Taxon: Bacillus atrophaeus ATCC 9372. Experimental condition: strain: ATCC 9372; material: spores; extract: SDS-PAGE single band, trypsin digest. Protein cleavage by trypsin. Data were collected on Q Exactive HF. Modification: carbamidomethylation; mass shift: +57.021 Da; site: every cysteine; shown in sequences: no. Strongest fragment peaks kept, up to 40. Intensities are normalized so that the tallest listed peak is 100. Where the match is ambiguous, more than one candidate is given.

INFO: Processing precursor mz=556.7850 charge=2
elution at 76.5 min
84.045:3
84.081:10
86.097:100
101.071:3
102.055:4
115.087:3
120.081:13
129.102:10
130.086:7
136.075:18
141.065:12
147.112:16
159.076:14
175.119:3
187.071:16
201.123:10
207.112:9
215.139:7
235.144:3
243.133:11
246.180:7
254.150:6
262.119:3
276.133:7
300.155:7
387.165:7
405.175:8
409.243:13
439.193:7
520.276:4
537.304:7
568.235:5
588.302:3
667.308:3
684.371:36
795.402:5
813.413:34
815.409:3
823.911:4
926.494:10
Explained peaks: 147.112 y1 | 246.180 y2 | 409.243 y3 | 537.304 y4 | 684.371 y5 | 813.413 y6 | 926.494 y7 | 187.071 b2 | 300.155 b3 | 129.102 y1-H2O | 130.086 y1-NH3 | 520.276 y4-NH3 | 795.402 y6-H2O | 159.076 a2 | 215.139 int IE-CO | 243.133 int IE | 276.133 int FQ | 387.165 int EFQ-H2O | 405.175 int EFQ | 568.235 int EFQY | 84.045 Imm-E-H2O | 84.081 Imm-K-NH3 | 86.097 Imm-L/I | 101.071 Imm-Q | 102.055 Imm-E | 120.081 Imm-F | 136.075 Imm-Y
Assignment: ADIEFQYVK (firm, 99%)
Modified residues: none
Explained intensity: 85%
Cleavages seen: 7 of 8
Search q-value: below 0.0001
Protein: Hydrolase (BATR1942_01860, A0ABN3Z783)
Observed mass: 1111.555 Da
Order not shown by the fragments: A1-D2